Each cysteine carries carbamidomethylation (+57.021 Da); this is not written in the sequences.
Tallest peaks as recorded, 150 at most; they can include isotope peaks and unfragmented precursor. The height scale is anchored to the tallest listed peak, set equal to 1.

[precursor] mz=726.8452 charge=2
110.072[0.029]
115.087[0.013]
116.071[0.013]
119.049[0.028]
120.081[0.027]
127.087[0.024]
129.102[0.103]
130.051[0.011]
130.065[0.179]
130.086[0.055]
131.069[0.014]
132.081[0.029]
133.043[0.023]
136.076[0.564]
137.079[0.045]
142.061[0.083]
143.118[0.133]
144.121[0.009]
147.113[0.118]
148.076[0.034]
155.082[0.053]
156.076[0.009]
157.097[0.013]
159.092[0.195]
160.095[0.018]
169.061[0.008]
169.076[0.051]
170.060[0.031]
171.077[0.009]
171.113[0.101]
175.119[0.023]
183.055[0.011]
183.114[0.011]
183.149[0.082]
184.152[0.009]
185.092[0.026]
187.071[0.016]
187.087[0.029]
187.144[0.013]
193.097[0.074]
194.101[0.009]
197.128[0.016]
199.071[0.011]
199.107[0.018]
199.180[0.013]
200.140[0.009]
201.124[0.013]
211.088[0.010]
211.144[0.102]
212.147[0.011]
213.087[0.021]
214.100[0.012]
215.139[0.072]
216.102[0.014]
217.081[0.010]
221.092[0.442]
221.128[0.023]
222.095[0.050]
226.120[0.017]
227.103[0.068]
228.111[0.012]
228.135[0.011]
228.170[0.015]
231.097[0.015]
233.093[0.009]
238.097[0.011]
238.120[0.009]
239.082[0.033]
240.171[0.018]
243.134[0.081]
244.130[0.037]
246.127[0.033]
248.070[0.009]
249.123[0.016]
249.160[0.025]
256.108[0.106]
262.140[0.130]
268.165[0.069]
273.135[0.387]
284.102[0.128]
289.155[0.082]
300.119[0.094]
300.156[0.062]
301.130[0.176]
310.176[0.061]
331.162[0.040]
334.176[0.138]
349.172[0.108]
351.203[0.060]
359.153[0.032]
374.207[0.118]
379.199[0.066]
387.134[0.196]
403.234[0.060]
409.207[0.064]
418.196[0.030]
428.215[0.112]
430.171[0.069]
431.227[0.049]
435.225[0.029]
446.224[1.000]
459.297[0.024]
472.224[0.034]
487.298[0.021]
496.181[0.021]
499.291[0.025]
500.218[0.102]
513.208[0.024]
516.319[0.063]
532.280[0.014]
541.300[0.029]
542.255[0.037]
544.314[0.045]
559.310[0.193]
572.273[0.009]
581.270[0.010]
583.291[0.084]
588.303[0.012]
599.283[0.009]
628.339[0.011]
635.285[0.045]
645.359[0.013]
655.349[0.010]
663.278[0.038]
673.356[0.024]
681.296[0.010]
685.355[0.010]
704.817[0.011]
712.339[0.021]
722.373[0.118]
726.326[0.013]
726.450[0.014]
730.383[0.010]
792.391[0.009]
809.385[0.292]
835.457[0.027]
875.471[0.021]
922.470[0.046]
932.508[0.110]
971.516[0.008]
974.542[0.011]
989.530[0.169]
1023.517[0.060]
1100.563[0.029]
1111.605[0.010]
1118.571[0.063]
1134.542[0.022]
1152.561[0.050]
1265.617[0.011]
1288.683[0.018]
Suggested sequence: NWETLPECLYK
Match confidence: 99%
Modifications: only the fixed ones
Molecular formula: C66H97N15O20S
Precursor mass error: +0.2 ppm
Share of listed intensity explained: 32%
Bond coverage: 8 of 10
Neutral mass: 1451.676 Da
Order not shown by the fragments: N1-W2, C8-L9
Fragment ions: 129.102 y1-H2O; 130.086 y1-NH3; 133.043 immonium C(cam); 136.076 immonium Y; 137.079 immonium Y 13C; 147.113 y1; 159.092 immonium W; 160.095 immonium W 13C; 273.135 a2; 284.102 b2-NH3; 301.130 b2; 310.176 y2; 387.134 internal PEC; 430.171 b3; 500.218 internal LPEC; 513.208 b4-H2O; 583.291 y4; 663.278 internal PECLY; 712.339 y5; 809.385 y6; 922.470 y7; 1023.517 y8; 1134.542 y9-H2O; 1152.561 y9

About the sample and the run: Species in the dataset: Spodoptera frugiperda and Trichoplusia ni. The sample: strain: Sf21; material: cells; extract: tryptic peptides, high pH reversed-phase prefractionated; method: MaxQuant Andromeda peak list, HCD FTMS. The protein sample was treated with trypsin for digestion. Fragment m/z values are singly charged equivalents where a charge could be assigned, and as recorded otherwise.